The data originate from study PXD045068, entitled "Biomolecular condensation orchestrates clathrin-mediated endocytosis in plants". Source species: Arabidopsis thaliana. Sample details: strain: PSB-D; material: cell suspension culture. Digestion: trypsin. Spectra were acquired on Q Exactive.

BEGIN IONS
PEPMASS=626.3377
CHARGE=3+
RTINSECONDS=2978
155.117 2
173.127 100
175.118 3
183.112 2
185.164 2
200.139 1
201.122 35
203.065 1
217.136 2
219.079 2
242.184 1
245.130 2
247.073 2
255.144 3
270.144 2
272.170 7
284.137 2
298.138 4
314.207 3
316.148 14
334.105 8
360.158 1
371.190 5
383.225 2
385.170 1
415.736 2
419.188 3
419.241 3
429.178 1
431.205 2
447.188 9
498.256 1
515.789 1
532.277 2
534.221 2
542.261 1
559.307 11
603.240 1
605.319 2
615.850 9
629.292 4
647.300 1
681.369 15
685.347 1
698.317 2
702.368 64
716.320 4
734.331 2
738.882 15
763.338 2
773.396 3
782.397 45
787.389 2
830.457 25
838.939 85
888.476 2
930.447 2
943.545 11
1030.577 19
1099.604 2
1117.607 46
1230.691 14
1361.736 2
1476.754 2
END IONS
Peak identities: a2 at 173.13, y14^2 at 838.94, y5 at 702.37, y9 at 1117.61, y13^2 at 782.40, b2 at 201.12, y6 at 830.46, y8 at 1030.58, y11^2 at 681.37, y12^2 at 738.88, internal LSD at 316.15, y10 at 1230.69, y7 at 943.55, y9^2 at 559.31, y10^2 at 615.85, internal LSDM at 447.19, internal SDM at 334.11, y2 at 272.17, internal LSD-H2O at 298.14, b6-H2O at 629.29, y2-NH3 at 255.14, y13-H2O^2 at 773.40, y3 at 419.24, b3 at 314.21, y1 at 175.12, internal ML-CO at 217.14, y4 at 605.32, internal DM at 247.07, y9-H2O at 1099.60, y12 at 1476.75, y15^2 at 888.48, internal PW at 284.14, y11 at 1361.74, b2-H2O at 183.11, internal ML at 245.13, internal PWF at 431.21, b4-H2O at 383.23, y6^2 at 415.74, internal DM-CO at 219.08, b6 at 647.30, y5-NH3 at 685.35, b5-H2O at 498.26, internal DML at 360.16, y8^2 at 515.79, internal LK at 242.18, internal SD at 203.07
Peptide: TVLSDMLSSLKPWFPR, 0.99
Elemental formula: C87H137N21O23S | Precursor error: -0.2 ppm | Share of listed intensity explained: 94% | Backbone bonds with an ion: 15 of 15 | Observed mass: 1875.991 Da